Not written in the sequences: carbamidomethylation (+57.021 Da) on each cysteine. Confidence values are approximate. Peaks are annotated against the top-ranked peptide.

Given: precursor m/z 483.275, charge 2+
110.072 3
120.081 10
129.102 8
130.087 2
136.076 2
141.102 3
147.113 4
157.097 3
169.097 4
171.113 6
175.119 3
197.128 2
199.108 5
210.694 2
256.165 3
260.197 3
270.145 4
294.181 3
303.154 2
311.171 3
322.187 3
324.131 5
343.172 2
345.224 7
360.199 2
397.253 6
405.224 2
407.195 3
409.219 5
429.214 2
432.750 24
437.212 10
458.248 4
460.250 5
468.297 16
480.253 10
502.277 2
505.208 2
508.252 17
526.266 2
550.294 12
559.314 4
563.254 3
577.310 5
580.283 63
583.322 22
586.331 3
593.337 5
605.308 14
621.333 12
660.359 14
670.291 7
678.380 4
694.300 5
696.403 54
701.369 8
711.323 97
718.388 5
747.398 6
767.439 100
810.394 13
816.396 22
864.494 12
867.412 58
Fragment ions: 147.11 y_1, 260.20 y_2, 397.25 y_3, 468.30 y_4, 583.32 y_5, 696.40 y_6, 767.44 y_7, 864.49 y_8, 432.75 y_8(2+), 199.11 b_2, 270.15 b_3, 129.10 y_1-H2O, 130.09 y_1-NH3, 171.11 a_2, 322.19 int AHL, 324.13 int DAH, 437.21 int LDAH, 605.31 int PALDAH, 110.07 Imm-H
Candidates:
1) TPALDAHLK (99%)
Formula: C43H72N12O13
Calculated mass: 964.5342 Da
Matched intensity: 40%
Termini: one end was not made by the enzyme
Residues whose order the peaks leave open: none

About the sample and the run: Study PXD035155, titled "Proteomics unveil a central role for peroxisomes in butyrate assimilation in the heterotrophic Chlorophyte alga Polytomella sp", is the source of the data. Material from Polytomella sp. SAG 198.80 was analysed. Sample details: strain: SAG 198.80; material: cells; medium: HBP medium with butyrate (1 gC/L); time: exponential growth phase. The enzyme used for digestion was trypsin. For these measurements the instrument was Q Exactive HF.